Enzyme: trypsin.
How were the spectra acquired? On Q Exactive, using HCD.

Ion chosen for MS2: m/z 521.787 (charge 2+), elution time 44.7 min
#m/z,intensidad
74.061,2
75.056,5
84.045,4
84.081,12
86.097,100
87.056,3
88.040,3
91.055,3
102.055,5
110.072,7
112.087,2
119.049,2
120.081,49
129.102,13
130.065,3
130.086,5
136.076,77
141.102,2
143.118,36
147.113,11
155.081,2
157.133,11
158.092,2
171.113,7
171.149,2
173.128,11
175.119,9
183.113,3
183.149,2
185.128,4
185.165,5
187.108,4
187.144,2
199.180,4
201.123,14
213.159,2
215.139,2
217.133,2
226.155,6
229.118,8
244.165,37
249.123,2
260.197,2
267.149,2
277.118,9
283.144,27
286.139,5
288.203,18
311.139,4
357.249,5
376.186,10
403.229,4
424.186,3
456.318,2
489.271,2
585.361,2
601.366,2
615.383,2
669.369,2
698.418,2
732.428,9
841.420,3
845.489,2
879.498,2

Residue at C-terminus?
K, lysine.

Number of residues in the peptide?
8 residues.

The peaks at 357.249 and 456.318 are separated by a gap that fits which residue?
The separation is 99.069, consistent with valine (V) at residue mass 99.068.

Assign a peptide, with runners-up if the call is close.
YFFEVLPK - 0.99

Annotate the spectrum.
84.045 [E-H2O immonium]; 84.081 [K-NH3 immonium]; 86.097 [L/I immonium]; 102.055 [E immonium]; 120.081 [F immonium]; 129.102 [y1-H2O]; 130.086 [y1-NH3]; 136.076 [Y immonium]; 147.113 [y1]; 185.165 [internal VL-CO]; 201.123 [internal EV-CO]; 213.159 [internal VL]; 226.155 [y2-H2O]; 229.118 [internal EV]; 244.165 [y2]; 249.123 [internal FE-CO]; 277.118 [internal FE]; 283.144 [a2]; 311.139 [b2]; 357.249 [y3]; 376.186 [internal FEV]; 424.186 [internal FFE]; 456.318 [y4]; 489.271 [internal FEVL]; 585.361 [y5]; 732.428 [y6]; 879.498 [y7]

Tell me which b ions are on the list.
b2.